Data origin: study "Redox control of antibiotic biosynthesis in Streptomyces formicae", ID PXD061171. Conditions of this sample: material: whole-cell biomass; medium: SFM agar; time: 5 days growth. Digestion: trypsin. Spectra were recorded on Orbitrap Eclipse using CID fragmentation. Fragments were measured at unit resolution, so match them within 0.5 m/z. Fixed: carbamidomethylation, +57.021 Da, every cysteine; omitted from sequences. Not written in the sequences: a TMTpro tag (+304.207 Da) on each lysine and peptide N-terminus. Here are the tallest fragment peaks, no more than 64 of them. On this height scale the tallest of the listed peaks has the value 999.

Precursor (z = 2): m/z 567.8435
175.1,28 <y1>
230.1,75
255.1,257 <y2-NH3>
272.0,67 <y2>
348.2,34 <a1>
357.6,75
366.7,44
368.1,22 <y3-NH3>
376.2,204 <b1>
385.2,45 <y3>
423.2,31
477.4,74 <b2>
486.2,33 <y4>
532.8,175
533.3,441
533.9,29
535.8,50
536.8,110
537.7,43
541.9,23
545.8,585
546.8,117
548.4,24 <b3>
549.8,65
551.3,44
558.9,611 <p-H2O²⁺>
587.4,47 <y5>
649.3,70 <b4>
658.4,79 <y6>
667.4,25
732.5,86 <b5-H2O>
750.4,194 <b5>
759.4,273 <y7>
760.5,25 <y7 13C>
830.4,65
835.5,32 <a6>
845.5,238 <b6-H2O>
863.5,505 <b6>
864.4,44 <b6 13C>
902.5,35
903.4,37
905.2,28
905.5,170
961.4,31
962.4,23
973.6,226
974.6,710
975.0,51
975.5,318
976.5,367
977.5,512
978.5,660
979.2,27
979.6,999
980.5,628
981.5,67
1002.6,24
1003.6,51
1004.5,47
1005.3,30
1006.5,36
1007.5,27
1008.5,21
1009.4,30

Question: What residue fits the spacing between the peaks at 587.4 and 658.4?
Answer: The gap equals 71.0 and corresponds to alanine (A), which has a residue mass of 71.0.

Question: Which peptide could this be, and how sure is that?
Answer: ATATTLPR
Confidence: firm

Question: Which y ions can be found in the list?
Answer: y1, y2, y3, y4, y5, y6 and y7.